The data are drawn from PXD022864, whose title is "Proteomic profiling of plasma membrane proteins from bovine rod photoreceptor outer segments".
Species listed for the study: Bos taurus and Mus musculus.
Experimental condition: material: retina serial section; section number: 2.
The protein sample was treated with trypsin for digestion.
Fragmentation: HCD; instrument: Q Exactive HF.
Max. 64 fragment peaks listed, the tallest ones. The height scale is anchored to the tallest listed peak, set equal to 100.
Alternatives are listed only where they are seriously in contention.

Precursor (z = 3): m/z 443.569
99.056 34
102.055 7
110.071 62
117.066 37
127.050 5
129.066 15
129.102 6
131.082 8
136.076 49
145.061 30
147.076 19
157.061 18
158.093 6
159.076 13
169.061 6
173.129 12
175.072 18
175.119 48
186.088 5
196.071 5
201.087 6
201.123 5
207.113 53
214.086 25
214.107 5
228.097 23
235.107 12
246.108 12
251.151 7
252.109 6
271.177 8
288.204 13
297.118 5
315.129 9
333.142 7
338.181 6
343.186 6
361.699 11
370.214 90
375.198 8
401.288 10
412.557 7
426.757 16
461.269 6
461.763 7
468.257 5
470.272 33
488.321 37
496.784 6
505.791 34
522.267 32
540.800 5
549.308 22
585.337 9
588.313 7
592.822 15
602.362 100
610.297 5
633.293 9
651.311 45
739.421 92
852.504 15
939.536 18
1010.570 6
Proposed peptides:
#1 GSSSASLHNSIIR (0.99)
Intensity explained: 71%
Cleavages seen: 11 of 12
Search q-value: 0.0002
Measured neutral mass: 1327.685 Da
Marked peaks:
99.056 34 unknown
102.055 7 unknown
110.071 62 imm(H)
117.066 37 a2
127.050 5 b2-H2O
129.066 15 unknown
129.102 6 unknown
131.082 8 internal-SA-CO
136.076 49 unknown
145.061 30 b2
147.076 19 internal-SS-CO
157.061 18 internal-SS-H2O
158.093 6 y1-NH3
159.076 13 internal-SA
169.061 6 unknown
173.129 12 internal-SL-CO
175.072 18 internal-SS
175.119 48 y1
186.088 5 unknown
196.071 5 unknown
201.087 6 unknown
201.123 5 internal-SL
207.113 53 unknown
214.086 25 unknown
214.107 5 unknown
228.097 23 internal-SSA-H2O
235.107 12 unknown
246.108 12 internal-SSA
251.151 7 internal-LH
252.109 6 internal-HN
271.177 8 y2-NH3
288.204 13 y2
297.118 5 unknown
315.129 9 unknown
333.142 7 internal-SSSA
338.181 6 internal-SLH
343.186 6 unknown
361.699 11 y6-NH3++
370.214 90 y6++
375.198 8 unknown
401.288 10 y3
412.557 7 unknown
426.757 16 y7++
461.269 6 y8-H2O++
461.763 7 y8-NH3++
468.257 5 unknown
470.272 33 y8++
488.321 37 y4
496.784 6 y9-H2O++
505.791 34 y9++
522.267 32 unknown
540.800 5 unknown
549.308 22 y10++
585.337 9 y5-NH3
588.313 7 unknown
592.822 15 y11++
602.362 100 y5
610.297 5 unknown
633.293 9 unknown
651.311 45 unknown
739.421 92 y6
852.504 15 y7
939.536 18 y8
1010.570 6 y9